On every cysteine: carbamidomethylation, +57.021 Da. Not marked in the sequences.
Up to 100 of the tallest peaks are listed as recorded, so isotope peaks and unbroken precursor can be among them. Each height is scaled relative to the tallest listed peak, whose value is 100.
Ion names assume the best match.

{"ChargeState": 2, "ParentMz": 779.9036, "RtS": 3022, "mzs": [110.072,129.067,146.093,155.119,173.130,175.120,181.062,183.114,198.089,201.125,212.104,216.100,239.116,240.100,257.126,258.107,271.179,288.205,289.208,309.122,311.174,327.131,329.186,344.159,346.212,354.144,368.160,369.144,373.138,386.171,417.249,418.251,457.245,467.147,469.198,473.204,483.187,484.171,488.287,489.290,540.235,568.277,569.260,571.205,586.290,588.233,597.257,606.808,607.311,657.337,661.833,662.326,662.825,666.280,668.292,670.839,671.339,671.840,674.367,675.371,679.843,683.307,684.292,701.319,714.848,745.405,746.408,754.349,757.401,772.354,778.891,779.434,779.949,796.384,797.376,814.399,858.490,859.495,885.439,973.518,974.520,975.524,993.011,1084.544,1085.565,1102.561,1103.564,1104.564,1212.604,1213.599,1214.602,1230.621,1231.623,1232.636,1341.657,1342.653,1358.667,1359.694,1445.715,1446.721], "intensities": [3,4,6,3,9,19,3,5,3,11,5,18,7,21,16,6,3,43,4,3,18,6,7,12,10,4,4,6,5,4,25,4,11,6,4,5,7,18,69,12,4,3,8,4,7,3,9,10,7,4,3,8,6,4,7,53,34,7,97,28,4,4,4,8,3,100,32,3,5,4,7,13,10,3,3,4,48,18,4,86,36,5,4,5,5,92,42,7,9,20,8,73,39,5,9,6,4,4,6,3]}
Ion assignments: y1 = 175.120; y2 = 288.205; y3 = 417.249; y4 = 488.287; y5 = 674.367; y6 = 745.405; y7 = 858.490; y8 = 973.518; y9 = 1102.561; y10 = 1230.621; y11^2 = 679.843; y12 = 1445.715; b2 = 201.125; b3 = 329.186; b4 = 457.245; b5 = 586.290; b6 = 701.319; b7 = 814.399; b8 = 885.439; y2-NH3 = 271.179; y5-NH3 = 657.337; y9-H2O = 1084.544; y10-H2O = 1212.604; y10-NH3 = 1213.599; y10-H2O^2 = 606.808; y11-NH3 = 1341.657; y11-H2O^2 = 670.839; y12-NH3^2 = 714.848; b2-H2O = 183.114; b3-H2O = 311.174; b5-H2O = 568.277; b5-NH3 = 569.260; b6-H2O = 683.307; b6-NH3 = 684.292; b7-H2O = 796.384; b7-NH3 = 797.376; a2 = 173.130; int SQ-H2O = 198.089; int SQ = 216.100; int QQ = 257.126; int SQQ = 344.159; int QQE-H2O = 368.160; int QED = 373.138; int QQE = 386.171; int SQQE = 473.204; y2 13C = 289.208; y3 13C = 418.251; y4 13C = 489.290; y10-H2O^2 13C = 607.311; y11-H2O^2 13C = 671.339; y11-H2O^2 13C2 = 671.840; y5 13C = 675.371; y6 13C = 746.408; y7 13C = 859.495; y8 13C = 974.520; y8 13C2 = 975.524; y9 13C = 1103.564; y9 13C2 = 1104.564; y10-NH3 13C = 1214.602; y10 13C = 1231.623; y10 13C2 = 1232.636; y11-NH3 13C = 1342.653; y12 13C = 1446.721
Best candidate: LSQQEDLAWAELR (prob. 99%)
Molecular formula: C68H107N19O23
Calculated monoisotopic mass: 1557.7787 Da
Share of listed intensity explained: 85%
Cleavages seen: 12 of 12
Source protein: Nodal homolog (NODAL, Q96S42)
Species: Homo sapiens
Observed mass: 1557.793 Da
Order not shown by the fragments: none

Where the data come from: Sampled organism(s): Homo sapiens. Method used for fragmentation: HCD.